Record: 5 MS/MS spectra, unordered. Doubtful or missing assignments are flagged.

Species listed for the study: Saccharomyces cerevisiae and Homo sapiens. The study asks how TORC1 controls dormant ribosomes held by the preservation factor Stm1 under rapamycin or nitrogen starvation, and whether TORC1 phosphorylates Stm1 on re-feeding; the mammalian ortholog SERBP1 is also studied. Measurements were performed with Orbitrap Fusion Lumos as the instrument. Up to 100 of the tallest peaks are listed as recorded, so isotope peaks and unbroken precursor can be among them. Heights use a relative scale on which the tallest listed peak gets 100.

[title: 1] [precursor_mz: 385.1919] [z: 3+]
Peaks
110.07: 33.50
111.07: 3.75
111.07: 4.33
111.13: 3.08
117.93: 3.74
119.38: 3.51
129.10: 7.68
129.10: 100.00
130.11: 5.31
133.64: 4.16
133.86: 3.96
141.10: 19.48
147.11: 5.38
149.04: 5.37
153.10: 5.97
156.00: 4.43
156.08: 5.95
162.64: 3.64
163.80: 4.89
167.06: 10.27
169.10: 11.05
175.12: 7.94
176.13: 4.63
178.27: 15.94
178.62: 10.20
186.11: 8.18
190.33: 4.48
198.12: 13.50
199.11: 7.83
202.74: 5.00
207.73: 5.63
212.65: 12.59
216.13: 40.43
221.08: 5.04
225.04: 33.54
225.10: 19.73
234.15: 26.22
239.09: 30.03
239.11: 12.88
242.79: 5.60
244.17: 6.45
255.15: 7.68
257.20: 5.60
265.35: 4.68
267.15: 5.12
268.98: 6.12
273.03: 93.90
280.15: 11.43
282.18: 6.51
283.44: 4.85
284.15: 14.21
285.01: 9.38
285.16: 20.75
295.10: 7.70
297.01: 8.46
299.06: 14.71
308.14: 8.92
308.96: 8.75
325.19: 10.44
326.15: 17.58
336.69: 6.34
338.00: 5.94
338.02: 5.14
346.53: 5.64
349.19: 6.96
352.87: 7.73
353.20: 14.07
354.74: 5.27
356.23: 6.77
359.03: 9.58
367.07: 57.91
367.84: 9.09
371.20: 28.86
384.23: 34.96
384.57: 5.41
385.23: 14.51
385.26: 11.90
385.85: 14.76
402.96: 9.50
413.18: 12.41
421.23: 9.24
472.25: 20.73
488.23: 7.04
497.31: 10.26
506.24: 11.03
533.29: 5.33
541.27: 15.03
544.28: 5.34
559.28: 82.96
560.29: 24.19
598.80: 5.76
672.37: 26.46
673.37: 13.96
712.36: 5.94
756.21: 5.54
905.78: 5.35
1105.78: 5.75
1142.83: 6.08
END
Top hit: S[Phospho]KSVLSTHSK
Match confidence: 0.70
Lower-ranked matches: SKS[Phospho]VLSTHSK [0.30]
Positional isomers that this scan does not fully resolve.
Neutral mass: 1152.554 Da
Ions assigned for the first candidate: imm. H = 110.07; imm. H isotope = 111.07; y1-18 = 129.10; y1-18 isotope = 130.11; y1 = 147.11; y3(2+) = 186.11; b2-98 = 198.12; y2-18 = 216.13; y2 = 234.15; y5(2+) = 280.15; b3-98 = 285.16; int(STH-18) = 308.14; int(STH) = 326.15; y6(2+) = 336.69; y3-18 = 353.20; y3 = 371.20; int(STHS) = 413.18; y4 = 472.25; b5-98 = 497.31; y5-18 = 541.27; y5 = 559.28; y5 isotope = 560.29; y6 = 672.37; y6 isotope = 673.37

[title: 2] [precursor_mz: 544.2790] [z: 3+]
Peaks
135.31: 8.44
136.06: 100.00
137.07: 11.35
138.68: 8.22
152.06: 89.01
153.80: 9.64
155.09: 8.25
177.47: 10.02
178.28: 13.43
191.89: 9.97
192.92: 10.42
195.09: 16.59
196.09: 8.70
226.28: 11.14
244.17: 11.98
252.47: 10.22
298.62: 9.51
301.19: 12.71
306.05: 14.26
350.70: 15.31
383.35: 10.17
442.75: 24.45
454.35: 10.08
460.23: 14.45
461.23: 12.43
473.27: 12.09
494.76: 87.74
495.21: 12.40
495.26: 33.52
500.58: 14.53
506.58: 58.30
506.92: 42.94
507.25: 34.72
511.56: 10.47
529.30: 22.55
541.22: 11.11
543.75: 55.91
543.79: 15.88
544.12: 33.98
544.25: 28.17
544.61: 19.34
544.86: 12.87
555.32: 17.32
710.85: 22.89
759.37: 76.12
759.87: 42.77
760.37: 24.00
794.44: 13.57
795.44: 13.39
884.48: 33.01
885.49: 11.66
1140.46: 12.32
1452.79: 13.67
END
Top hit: none found
Neutral mass: 1629.815 Da

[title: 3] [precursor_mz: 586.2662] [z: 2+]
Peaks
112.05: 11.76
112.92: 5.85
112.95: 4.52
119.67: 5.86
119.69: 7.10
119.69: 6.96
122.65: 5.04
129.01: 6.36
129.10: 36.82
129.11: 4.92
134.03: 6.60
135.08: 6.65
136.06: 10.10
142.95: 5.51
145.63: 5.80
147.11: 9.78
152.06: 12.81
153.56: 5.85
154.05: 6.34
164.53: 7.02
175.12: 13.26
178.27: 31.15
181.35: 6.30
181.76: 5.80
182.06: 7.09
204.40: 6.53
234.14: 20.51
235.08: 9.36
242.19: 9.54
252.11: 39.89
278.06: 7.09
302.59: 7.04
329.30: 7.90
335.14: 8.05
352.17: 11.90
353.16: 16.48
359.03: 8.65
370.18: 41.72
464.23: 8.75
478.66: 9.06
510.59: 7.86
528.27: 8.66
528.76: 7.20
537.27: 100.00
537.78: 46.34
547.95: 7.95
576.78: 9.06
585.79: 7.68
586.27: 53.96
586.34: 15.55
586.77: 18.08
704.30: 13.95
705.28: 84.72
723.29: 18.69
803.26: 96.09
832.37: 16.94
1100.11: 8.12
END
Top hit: no peptide assigned
Neutral mass: 1170.518 Da

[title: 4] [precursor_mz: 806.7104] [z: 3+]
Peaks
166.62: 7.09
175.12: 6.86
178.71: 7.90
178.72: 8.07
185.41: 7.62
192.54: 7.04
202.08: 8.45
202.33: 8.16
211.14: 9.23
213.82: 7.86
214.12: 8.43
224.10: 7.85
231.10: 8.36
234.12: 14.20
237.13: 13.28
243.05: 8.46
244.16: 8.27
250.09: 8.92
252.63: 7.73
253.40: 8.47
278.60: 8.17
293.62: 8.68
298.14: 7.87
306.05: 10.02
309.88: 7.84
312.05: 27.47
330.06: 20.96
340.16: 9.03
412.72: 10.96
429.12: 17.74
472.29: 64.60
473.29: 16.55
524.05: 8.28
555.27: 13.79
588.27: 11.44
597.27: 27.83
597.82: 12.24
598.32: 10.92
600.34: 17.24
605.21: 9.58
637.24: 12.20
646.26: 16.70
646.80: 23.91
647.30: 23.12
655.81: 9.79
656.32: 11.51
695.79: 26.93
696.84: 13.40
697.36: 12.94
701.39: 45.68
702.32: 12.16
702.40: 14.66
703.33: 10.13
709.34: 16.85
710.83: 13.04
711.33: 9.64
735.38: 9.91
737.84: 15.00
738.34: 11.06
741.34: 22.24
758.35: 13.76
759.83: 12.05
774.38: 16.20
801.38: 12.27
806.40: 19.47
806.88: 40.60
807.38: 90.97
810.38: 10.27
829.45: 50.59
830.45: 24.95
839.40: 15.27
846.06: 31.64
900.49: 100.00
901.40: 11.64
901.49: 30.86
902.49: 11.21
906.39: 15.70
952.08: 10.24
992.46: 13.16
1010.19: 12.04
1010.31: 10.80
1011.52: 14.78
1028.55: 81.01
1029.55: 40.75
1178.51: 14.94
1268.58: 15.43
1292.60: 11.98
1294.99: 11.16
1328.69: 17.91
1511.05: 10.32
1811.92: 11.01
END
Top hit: unknown
Neutral mass: 2417.109 Da

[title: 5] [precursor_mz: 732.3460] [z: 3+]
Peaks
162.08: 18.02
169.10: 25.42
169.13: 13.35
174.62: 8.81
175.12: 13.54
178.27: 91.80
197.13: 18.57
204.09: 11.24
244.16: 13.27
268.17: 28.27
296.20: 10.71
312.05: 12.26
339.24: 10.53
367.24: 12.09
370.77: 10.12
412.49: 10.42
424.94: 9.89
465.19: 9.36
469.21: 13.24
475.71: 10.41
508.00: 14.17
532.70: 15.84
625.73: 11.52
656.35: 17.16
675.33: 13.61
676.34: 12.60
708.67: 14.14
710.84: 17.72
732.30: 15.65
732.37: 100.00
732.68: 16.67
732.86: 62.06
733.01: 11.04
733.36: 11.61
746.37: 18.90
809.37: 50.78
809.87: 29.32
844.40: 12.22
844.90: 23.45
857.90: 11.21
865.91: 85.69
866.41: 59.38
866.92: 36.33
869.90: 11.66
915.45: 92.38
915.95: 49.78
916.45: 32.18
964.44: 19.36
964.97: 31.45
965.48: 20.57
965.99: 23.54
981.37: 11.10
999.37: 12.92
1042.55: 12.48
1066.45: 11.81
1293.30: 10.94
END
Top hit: unidentified
Neutral mass: 2194.016 Da